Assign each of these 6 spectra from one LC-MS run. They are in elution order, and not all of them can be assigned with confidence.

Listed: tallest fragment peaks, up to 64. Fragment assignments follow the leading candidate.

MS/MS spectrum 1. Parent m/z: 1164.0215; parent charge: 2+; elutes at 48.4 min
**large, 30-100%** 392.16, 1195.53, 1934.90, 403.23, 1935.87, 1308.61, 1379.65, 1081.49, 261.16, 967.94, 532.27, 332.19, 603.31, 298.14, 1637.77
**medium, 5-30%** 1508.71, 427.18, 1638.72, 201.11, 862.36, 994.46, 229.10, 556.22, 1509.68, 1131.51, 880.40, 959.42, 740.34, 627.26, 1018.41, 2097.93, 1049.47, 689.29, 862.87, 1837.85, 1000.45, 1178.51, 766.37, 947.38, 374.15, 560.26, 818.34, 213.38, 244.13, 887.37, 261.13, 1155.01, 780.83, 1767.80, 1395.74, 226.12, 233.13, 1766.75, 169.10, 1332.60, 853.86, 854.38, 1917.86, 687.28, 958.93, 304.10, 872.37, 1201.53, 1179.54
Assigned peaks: {"y2 +NK": 261.16, "y3 +A": 332.19, "y4 +A": 403.23, "y5 +E": 532.27, "y6 +A": 603.31, "y7 +Y": 766.37, "y8 +N": 880.40, "y9 +N": 994.46, "y10 +S": 1081.49, "y11 +N": 1195.53, "y12 +L": 1308.61, "y13 +A": 1379.65, "y14 +E": 1508.71, "y15 +E": 1637.77, "y16 +E": 1766.75, "y17 +A": 1837.85, "y18 +P": 1934.90, "y18++": 967.94, "y19 +Y": 2097.93, "y19++": 1049.47, "b2 +MP": 229.10, "b3 +Y": 392.16, "b5 +PA": 560.26, "b6 +E": 689.29, "b7 +E": 818.34, "b8 +E": 947.38, "b9 +A": 1018.41, "b10 +L": 1131.51, "b12 +NS": 1332.60, "y2-NH3": 244.13, "y11-NH3": 1178.51, "y18-NH3": 1917.86, "y18-H2O++": 958.93, "y18-NH3++": 959.42, "b3-H2O": 374.15, "a2": 201.11, "precursor-NH3++": 1155.01, "internal-PA": 169.10, "internal-PY-CO": 233.13, "internal-PY": 261.13, "internal-PAE": 298.14, "internal-PAEE": 427.18, "internal-PAEEE": 556.22, "internal-PAEEEA": 627.26}
Peptide matches:
* MPYPAEEEALNSNNYAEAANK selected as M+1: confident, 99%
Modifications: none
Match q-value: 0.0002

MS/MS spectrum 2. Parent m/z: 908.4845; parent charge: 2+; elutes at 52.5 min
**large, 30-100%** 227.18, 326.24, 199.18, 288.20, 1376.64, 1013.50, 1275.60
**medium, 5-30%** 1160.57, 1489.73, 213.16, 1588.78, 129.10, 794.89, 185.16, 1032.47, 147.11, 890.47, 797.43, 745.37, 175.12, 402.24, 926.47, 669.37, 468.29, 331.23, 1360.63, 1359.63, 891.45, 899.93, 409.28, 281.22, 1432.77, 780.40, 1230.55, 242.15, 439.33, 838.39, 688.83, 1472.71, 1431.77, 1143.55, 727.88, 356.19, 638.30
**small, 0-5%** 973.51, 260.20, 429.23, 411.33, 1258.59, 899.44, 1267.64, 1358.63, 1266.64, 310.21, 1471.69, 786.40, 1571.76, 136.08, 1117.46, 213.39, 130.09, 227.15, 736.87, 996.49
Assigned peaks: {"y1 +K": 147.11, "y2 +L": 260.20, "y3 +A": 331.23, "y4 +H": 468.29, "y6 +SN": 669.37, "y7 +Q": 797.43, "y8 +E": 926.47, "y9 +S": 1013.50, "y10 +F": 1160.57, "y11 +D": 1275.60, "y11++": 638.30, "y12 +T": 1376.64, "y12++": 688.83, "y13 +L": 1489.73, "y13++": 745.37, "y14 +V": 1588.78, "y14++": 794.89, "b2 +II": 227.18, "b3 +V": 326.24, "b4 +L": 439.33, "y1-H2O": 129.10, "y1-NH3": 130.09, "y7-NH3": 780.40, "y9-NH3": 996.49, "y10-NH3": 1143.55, "y12-H2O": 1358.63, "y12-NH3": 1359.63, "y13-NH3": 1472.71, "y13-NH3++": 736.87, "y14-NH3": 1571.76, "y14-NH3++": 786.40, "a2": 199.18, "a4": 411.33, "internal-IV-CO": 185.16, "internal-IV": 213.16, "internal-VLTD": 429.23, "y12-NH3 M+1": 1360.63}
Peptide matches:
* IIVLTDFSEQSNHALK selected as M+1: confident, 99%
Modifications: none
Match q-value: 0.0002

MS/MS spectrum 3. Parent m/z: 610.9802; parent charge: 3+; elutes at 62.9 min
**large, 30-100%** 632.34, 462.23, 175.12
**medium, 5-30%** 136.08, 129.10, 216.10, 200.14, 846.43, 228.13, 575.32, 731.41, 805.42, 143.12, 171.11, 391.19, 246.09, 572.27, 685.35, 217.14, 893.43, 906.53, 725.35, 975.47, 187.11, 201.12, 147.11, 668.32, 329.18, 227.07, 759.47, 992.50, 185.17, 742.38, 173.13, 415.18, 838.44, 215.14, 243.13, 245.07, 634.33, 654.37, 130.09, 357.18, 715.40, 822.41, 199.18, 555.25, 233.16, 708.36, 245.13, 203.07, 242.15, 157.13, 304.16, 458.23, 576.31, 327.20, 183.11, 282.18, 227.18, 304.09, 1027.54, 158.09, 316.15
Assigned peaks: {"y1 +R": 175.12, "y3 +TD": 391.19, "y4 +A": 462.23, "y5 +I": 575.32, "y6 +G": 632.34, "y7 +V": 731.41, "y8 +D": 846.43, "y9 +E": 975.47, "b2 +TN": 216.10, "b3 +I": 329.18, "b4 +E": 458.23, "b5 +N": 572.27, "b6 +I": 685.35, "b7 +G": 742.38, "y1-NH3": 158.09, "b5-NH3": 555.25, "b6-NH3": 668.32, "b7-NH3": 725.35, "b8-NH3": 838.44, "internal-IG-CO": 143.12, "internal-IG": 171.11, "internal-NI-CO": 200.14, "internal-IE-CO": 215.14, "internal-NI": 228.13, "internal-GIA": 242.15, "internal-IE": 243.13, "internal-NIE": 357.18, "internal-GLED": 415.18}
Peptide matches:
* TNIENIGLEDVGIATDR selected as M+1: confident, 99%
Modifications: none
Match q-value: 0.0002

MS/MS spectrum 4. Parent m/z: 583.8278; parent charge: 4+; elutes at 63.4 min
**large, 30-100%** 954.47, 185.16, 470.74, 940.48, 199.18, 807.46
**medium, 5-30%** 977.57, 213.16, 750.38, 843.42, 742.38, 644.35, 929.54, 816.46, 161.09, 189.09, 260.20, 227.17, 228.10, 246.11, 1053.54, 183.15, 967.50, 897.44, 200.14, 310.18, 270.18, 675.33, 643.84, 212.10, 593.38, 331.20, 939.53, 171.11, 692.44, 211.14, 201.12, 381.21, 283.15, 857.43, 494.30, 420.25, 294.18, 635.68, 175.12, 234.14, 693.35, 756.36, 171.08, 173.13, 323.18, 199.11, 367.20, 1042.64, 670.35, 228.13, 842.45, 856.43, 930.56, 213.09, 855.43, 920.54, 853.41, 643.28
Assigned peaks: {"y2 +IK": 260.20, "y7": 816.46, "y8 +L": 929.54, "y9 +L": 1042.64, "y16+++": 635.68, "b2 +VL": 213.16, "b7": 855.43, "b3-H2O": 310.18, "b12-NH3++": 693.35, "a2": 185.16, "b7 M+1": 856.43}
Peptide matches:
* VLDVHQYLTGYLLNNKAEIK selected as M+1: leaning, 80%

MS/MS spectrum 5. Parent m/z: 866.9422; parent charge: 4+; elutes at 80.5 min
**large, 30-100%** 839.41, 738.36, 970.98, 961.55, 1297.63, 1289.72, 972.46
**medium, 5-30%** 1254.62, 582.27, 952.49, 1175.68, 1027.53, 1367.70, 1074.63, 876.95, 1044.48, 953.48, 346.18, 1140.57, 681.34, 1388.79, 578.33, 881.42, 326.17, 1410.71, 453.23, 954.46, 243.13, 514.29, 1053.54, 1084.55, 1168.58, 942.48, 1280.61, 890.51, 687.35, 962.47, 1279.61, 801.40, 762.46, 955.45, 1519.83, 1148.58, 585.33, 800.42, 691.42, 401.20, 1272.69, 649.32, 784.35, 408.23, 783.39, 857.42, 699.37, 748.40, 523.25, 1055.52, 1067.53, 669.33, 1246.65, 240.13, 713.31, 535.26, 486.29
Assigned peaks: {"y3 +MFR": 453.23, "y4 +E": 582.27, "y5 +V": 681.34, "y6 +G": 738.36, "y7 +T": 839.41, "y8 +I": 952.49, "y9 +T": 1053.54, "y10 +S": 1140.57, "y11 +N": 1254.62, "y12 +L": 1367.70, "y13++ +K": 748.40, "y16++ +GAE": 876.95, "y17++ +M": 942.48, "y18++ +G": 970.98, "y19++ +I": 1027.53, "y23++": 1246.65, "b2 +IE": 243.13, "b4 +TG": 401.20, "b5 +I": 514.29, "b6 +A": 585.33, "b7 +N": 699.37, "b8 +T": 800.42, "b10 +GD": 972.46, "b12 +PV": 1168.58, "b13 +E": 1297.63, "b14 +I": 1410.71, "y18-NH3++": 962.47, "b3-H2O": 326.17, "b8-NH3": 783.39, "b10-H2O": 954.46, "b10-NH3": 955.45, "b13-H2O": 1279.61, "b13-NH3": 1280.61, "a5": 486.29}
Peptide matches:
* IETGIANTGDPVEIIGMGAEKLNSTITGVEMFR selected as M+1: confident, 99%
Modifications: none
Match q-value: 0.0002
Protein: Elongation factor Tu (tuf, A0A1H4J9K4)
Residues: 232-264

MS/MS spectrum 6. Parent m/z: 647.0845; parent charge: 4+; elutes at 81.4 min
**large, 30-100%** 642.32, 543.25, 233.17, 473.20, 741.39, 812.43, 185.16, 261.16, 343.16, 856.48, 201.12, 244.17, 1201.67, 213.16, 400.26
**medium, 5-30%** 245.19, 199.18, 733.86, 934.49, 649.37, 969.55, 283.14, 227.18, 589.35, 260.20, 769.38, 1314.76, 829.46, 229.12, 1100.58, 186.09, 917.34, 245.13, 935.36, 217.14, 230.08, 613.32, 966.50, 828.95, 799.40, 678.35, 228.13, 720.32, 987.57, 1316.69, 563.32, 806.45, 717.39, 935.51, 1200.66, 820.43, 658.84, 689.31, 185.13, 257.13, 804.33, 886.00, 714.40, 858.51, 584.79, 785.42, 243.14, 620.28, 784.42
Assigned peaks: {"y2 +PK": 244.17, "y7": 856.48, "y8 +I": 969.55, "y9 +M": 1100.58, "b2 +FI": 261.16, "a2": 233.17, "precursor-NH3++++": 642.32}
Peptide matches:
* FIFPPYDFSIANAMITNFHLPK selected as M+2: tentative, 60%

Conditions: Sample: Maribacter sp. MAR_2009_72. Cleavage enzyme: trypsin. Measured on Q Exactive HF (HCD).